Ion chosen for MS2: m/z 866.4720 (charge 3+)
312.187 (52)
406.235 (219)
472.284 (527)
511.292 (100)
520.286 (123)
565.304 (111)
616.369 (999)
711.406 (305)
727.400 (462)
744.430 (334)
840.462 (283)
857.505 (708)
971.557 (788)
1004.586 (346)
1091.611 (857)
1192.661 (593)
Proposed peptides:
* FLKPDGISIPSSYTSFIQPITASK [fairly confident, 90%]
Precursor mass error: +5.9 ppm
Intensity explained: 82%
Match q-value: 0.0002
Observed mass: 2596.394 Da
Residues whose order the peaks leave open: F1-I9, P10-Y13, P19-I20, T21-K24
Annotation: 406.235 y4, 616.369 y6, 727.400 y7-NH3, 744.430 y7, 840.462 b8-H2O, 857.505 y8, 971.557 b9, 1004.586 y9, 1091.611 y10, 1192.661 y11

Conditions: Origin (species): Arabidopsis thaliana. Peptides were generated by digestion with trypsin. MS used: Q Exactive.